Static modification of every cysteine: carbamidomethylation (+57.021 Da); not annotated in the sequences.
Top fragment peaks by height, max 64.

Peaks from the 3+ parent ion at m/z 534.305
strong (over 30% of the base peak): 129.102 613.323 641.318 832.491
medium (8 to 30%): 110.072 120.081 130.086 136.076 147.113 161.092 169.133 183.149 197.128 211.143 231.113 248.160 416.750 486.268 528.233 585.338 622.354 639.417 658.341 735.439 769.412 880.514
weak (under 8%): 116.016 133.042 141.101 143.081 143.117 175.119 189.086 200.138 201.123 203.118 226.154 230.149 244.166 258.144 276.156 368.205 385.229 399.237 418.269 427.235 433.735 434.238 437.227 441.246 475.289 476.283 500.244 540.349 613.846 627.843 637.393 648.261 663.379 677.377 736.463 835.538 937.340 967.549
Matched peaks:
m/z 120.081: imm F
m/z 129.102: y1-H2O+
m/z 130.086: y1-NH3+
m/z 133.042: imm C(cam)
m/z 147.113: y1+
m/z 201.123: y4-NH3++
m/z 230.149: y2-H2O+
m/z 248.160: y2+
m/z 368.205: b3+
m/z 416.750: y8++
m/z 418.269: y4+
m/z 433.735: b7++
m/z 434.238: b7++ isotope
m/z 475.289: y5+
m/z 486.268: PLFGA internal
m/z 528.233: b4+
m/z 585.338: PLFGAV internal
m/z 613.323: a5+
m/z 622.354: y6+
m/z 627.843: b11++
m/z 641.318: b5+
m/z 677.377: b12++
m/z 735.439: y7+
m/z 769.412: b6+
m/z 832.491: y8+
Peptide: [+26.0157]-RGQCIKPLFGAVTK, 80%
Measured neutral mass: 1599.893 Da

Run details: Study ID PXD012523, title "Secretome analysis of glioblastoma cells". The analysed material came from Homo sapiens. The study asks which proteins glioblastoma cells secrete under hypoxia in a PERK-dependent way. Conditioned serum-free media from LN308 cells were collected after 72 h under hypoxia or normoxia, with or without the PERK inhibitor GSK2606414, and analysed by label-free shotgun proteomics. Sample conditions: strain: LN308 glioblastoma cell line; material: conditioned medium (secretome); medium: serum-free DMEM; extract: ethanol-precipitated proteins, tryptic digest. The peptides result from digestion with trypsin. Mass spectrometer Q Exactive, fragmentation HCD.